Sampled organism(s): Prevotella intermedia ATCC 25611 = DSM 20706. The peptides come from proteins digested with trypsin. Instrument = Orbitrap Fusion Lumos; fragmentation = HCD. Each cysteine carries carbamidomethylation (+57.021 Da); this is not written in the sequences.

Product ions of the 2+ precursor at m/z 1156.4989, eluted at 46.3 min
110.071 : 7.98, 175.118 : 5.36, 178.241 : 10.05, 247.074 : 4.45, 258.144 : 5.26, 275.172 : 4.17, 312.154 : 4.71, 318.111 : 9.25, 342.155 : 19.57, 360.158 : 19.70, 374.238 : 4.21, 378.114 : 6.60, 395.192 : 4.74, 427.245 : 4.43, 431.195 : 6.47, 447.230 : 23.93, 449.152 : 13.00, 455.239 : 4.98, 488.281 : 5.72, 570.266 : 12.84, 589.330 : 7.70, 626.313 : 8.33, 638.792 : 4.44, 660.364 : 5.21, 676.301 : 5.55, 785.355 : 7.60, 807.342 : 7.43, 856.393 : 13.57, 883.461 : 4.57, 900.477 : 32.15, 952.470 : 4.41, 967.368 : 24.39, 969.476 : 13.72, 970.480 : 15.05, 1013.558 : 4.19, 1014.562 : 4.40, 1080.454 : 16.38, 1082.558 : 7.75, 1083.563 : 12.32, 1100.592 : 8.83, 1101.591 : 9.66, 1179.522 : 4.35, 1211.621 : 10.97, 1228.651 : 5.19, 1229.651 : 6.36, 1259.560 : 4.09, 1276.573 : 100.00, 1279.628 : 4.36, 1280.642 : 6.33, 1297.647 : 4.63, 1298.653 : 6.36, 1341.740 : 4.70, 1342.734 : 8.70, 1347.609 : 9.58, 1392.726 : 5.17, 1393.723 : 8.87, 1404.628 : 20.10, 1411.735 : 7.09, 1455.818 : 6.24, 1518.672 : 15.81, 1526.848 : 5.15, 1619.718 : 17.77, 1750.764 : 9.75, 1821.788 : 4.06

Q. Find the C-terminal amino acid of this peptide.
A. That is arginine (R).

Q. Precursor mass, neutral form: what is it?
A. Multiplying (m/z − 1.00728) by 2 gives a neutral mass of 2310.983 Da.

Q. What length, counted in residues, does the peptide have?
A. 22 residues long.

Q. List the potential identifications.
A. IMDMAMTNGAPVICMNDSGGAR
Assignment confidence: 0.99

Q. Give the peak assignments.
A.
y1 +R: 175.118
y5: 447.230
y7 +ND: 676.301
y8 +M: 807.342
y9 +C: 967.368
y10 +I: 1080.454
y11 +V: 1179.522
y12 +P: 1276.573
y12++: 638.792
y13 +A: 1347.609
y14 +G: 1404.628
y15 +N: 1518.672
y16 +T: 1619.718
y18 +AM: 1821.788
b3 +IMD: 360.158
y12-NH3: 1259.560
int. MD: 247.074
int. DMA: 318.111
int. MDM: 378.114
int. MDMA: 449.152